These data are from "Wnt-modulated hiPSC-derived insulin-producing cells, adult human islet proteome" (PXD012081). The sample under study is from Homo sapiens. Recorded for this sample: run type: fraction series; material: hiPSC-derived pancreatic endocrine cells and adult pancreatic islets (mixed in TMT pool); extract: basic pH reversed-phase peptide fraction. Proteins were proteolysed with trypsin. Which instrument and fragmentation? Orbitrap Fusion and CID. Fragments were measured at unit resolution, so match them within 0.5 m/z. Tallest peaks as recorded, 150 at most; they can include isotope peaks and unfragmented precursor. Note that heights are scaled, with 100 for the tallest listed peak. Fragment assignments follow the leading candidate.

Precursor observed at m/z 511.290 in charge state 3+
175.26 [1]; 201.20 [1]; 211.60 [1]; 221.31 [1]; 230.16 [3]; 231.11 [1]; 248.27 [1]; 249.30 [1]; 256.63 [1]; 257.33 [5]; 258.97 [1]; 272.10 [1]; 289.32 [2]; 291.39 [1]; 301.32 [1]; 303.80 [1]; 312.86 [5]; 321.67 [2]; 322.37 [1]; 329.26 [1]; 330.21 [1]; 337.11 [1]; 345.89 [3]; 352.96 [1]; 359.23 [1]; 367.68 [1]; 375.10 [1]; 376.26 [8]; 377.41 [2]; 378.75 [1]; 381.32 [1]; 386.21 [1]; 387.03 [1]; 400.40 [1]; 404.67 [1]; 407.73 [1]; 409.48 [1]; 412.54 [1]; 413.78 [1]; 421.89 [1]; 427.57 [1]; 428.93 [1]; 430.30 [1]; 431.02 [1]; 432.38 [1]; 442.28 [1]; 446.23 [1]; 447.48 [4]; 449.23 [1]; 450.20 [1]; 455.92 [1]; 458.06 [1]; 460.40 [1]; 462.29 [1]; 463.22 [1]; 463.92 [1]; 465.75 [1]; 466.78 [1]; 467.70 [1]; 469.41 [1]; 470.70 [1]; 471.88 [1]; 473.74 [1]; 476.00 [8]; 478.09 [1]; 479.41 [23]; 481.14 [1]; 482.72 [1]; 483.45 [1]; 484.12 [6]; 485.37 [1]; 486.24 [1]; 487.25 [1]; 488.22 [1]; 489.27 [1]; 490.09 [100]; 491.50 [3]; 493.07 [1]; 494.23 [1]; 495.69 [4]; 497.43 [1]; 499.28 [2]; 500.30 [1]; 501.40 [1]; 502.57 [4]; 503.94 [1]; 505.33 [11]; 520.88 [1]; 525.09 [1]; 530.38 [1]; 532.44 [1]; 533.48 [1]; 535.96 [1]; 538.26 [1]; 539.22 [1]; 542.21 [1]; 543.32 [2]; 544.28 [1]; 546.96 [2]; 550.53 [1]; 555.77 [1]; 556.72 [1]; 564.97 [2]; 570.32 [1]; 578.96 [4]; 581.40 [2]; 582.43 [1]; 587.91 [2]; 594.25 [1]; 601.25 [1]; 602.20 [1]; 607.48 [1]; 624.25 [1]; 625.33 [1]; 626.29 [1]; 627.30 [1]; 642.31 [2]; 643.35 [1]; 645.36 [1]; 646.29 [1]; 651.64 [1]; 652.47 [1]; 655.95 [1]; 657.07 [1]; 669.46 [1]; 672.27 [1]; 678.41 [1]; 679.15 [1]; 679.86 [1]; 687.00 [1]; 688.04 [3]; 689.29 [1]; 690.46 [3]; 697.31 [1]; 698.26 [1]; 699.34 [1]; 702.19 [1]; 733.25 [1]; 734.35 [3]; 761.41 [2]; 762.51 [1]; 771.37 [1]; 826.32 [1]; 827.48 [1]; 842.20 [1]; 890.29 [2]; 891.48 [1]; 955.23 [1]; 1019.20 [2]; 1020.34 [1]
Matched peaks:
- 376.26: y1 +K[TMT6plex]
- 257.33: y2^2 +H
- 642.31: y3 +E
- 495.69: y6^2 +M[Oxidation]AE
- 690.46: b4
- 345.89: b4^2
- 578.96: b8^2
- 505.33: prec-18^3
- 377.41: y1 iso1
- 643.35: y3 iso1
Proposed peptide: [TMT6plex]-VTLM[Oxidation]AEEHK[TMT6plex] - confident
PTMs: a TMT 6/10/11-plex tag on the N-terminus, oxidation on M4 and a TMT 6/10/11-plex tag on K9
Elemental formula: C61[13C]8H116N14[15N]2O20S
Intensity explained: 15%
Backbone bonds with an ion: 5 of 8
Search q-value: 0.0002
Protein match: Receptor-type tyrosine-protein phosphatase zeta (PTPRZ1, P23471)
Location: 2149-2157
Order not shown by the fragments: V1-L3, A5-E6